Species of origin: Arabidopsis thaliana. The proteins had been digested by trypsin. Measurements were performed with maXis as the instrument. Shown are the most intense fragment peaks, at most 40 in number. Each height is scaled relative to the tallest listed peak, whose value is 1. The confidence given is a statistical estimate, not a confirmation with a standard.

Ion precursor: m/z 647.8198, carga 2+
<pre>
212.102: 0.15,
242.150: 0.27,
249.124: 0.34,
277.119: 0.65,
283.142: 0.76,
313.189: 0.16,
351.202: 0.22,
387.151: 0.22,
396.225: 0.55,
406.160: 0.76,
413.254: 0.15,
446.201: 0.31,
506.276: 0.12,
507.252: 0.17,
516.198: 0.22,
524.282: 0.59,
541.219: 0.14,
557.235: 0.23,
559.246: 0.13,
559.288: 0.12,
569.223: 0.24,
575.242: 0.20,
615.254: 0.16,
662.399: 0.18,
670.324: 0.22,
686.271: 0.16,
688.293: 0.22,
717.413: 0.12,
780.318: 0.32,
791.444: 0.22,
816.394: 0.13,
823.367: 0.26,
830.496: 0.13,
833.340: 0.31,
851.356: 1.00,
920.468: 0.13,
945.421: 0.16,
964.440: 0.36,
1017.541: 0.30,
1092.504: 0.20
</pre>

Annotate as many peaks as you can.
{"b2+": 277.119, "b3+": 406.160, "b4+": 569.223, "b6+": 780.318, "b7+": 851.356, "b8+": 964.440, "b9+": 1092.504, "y3-H2O+": 313.189, "b7-H2O+": 833.340, "a2+": 249.124, "a7+": 823.367, "int. PNA": 283.142, "int. PNAL": 396.225, "int. YPNA": 446.201, "int. PNALQ": 524.282}

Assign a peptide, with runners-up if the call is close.
FEEYPNALQIA
Estimated probability: 0.99

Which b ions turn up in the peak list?
b2, b3, b4, b6, b7, b8 and b9.

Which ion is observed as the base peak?
The peak at m/z 851.356 is b7+: the first 7 residues (FEEYPNA), charge 1+.